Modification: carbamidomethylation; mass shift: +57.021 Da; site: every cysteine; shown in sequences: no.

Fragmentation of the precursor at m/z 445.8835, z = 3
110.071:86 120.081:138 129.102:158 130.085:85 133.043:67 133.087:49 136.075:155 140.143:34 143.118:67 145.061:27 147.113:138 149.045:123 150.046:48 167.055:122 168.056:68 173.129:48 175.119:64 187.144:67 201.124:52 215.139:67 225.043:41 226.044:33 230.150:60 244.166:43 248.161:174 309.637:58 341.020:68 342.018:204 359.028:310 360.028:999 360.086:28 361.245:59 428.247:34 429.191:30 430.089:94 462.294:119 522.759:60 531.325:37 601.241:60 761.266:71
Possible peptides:
* SGFHGDCLTLTK, probability 99%
Mods: only the fixed ones
Formula: C57H90N16O19S
Backbone bonds with an ion: 9 of 11
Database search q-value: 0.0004
Neutral mass: 1334.629 Da
Specificity: one end was not made by the enzyme
Order not shown by the fragments: S1-G2, G5-D6
Explained peaks:
| m/z | ion |
|---|---|
| 248.161 | y2 |
| 129.102 | y1-H2O |
| 147.113 | y1 |
| 120.081 | immonium F |
| 462.294 | y4 |
| 110.071 | immonium H |
| 130.085 | y1-NH3 |
| 761.266 | b7 |
| 133.043 | immonium C(cam) |
| 230.150 | y2-H2O |
| 601.241 | b6 |
| 522.759 | y9++ |
| 361.245 | y3 |
| 429.191 | b4 |
| 145.061 | b2 |

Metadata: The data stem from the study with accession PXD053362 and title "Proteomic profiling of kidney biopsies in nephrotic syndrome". Origin (species): Homo sapiens. Experimental condition: material: laser-microdissected kidney biopsy tissue (FFPE); clinical group: idiopathic nephrotic syndrome. The digestion used trypsin. Instrument used: Orbitrap Exploris 480. Fragmentation used: HCD.